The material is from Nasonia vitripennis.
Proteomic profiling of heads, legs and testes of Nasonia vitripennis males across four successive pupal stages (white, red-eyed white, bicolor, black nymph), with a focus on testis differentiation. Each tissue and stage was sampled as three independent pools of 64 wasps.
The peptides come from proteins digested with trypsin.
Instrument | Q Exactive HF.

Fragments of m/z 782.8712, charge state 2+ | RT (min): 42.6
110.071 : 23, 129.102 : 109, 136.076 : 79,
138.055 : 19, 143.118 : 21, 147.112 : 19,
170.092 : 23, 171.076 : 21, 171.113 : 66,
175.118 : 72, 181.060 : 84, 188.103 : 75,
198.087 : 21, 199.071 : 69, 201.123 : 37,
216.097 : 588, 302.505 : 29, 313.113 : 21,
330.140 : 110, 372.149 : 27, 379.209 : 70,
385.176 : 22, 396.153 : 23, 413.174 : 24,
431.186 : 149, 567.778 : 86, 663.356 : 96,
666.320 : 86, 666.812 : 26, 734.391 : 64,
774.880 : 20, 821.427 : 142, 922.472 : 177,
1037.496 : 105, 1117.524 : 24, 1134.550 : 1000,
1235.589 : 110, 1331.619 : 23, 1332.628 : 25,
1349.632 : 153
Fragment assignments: internal-LG-CO 143.12, internal-LG 171.11, y1 175.12, a2 188.10, b2-H2O 198.09, b2-NH3 199.07, b2 216.10, b3-NH3 313.11, b3 330.14, y3 379.21, b4-H2O 413.17, b4 431.19, y11²⁺ 567.78, y6 663.36, y13-H2O²⁺ 666.32, y13-NH3²⁺ 666.81, y7 734.39, y8 821.43, y9 922.47, y10 1037.50, y11-NH3 1117.52, y11 1134.55, y12 1235.59, y13-H2O 1331.62, y13-H2O M+1 1332.63, y13 1349.63
Ranked matches: {"SQNTPDTSAGNLGFR": "99%"}
PTMs: none
Molecular formula: C64H101N21O25
Calculated mass: 1563.7277 Da
Explained intensity: 86%
Protein match: Sulfatase-modifying factor enzyme-like domain-containing protein (A0A7M7G2P8)
Position in protein: 397-411
Measured neutral mass: 1563.728 Da
Residues the ladder does not order: S1-Q2, G10-L12, G13-F14